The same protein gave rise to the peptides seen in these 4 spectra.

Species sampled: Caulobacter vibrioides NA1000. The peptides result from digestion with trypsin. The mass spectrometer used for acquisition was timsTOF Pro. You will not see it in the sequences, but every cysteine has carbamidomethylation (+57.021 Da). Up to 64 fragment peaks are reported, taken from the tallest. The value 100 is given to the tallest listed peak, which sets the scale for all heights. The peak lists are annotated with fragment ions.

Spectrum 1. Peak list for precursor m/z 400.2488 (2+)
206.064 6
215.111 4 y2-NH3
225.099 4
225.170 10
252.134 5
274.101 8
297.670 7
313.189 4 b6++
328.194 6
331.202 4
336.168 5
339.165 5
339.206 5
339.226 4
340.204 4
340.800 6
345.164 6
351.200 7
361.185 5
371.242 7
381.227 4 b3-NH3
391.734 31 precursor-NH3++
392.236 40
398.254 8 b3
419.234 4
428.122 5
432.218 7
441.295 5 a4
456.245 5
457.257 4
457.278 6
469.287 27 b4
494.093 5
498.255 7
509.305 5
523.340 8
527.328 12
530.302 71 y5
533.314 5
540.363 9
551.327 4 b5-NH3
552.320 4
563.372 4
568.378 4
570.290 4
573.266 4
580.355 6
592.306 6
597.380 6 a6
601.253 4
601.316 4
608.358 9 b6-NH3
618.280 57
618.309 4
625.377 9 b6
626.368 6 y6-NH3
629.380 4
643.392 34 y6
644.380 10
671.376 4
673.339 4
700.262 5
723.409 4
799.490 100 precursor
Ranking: {"RLQAVGR": 0.90}

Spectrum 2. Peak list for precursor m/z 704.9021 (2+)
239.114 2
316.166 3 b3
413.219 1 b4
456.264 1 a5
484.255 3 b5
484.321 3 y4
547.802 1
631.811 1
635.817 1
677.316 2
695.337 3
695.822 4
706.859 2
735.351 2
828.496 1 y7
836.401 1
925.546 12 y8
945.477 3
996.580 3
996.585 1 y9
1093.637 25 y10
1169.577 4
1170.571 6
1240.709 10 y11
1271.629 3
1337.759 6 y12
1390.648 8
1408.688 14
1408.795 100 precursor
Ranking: {"APFPAPSKEPVIR": 0.99}

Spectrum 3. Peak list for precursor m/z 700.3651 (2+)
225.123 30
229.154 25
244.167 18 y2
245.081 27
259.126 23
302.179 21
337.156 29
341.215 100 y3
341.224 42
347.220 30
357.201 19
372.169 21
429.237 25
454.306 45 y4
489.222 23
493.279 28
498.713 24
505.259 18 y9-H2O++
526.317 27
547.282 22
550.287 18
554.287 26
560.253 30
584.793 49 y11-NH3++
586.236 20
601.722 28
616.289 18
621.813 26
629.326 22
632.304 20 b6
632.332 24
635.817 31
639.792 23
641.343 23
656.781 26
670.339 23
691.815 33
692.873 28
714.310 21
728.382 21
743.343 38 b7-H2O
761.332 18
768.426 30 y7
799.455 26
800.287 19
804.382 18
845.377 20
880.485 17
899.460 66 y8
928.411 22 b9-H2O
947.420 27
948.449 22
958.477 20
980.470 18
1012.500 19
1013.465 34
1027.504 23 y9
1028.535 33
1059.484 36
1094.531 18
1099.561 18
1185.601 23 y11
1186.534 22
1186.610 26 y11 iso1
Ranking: {"TLSAQMEGQLPPK": 0.99}

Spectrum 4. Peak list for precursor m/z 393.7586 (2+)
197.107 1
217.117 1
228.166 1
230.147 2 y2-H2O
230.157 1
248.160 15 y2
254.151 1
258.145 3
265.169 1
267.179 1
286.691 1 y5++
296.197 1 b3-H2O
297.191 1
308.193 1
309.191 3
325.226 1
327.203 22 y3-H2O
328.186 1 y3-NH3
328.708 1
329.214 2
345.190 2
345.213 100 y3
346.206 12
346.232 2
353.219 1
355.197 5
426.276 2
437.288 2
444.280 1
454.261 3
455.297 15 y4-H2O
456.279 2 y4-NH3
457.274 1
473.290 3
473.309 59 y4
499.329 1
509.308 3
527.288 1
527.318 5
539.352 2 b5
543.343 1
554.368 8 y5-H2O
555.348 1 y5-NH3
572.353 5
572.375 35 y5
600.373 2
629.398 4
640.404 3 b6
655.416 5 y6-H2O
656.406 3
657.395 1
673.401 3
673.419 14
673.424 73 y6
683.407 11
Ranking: {"LTVKPTK": 0.99}

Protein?
Peptidase, M16 family (CCNA_02721, A0A0H3CCX1).

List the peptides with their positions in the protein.
TLSAQMEGQLPPK (222-234), RLQAVGR (357-363), LTVKPTK (569-575), APFPAPSKEPVIR (778-790).

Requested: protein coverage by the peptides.
40 of 976 residues (4%).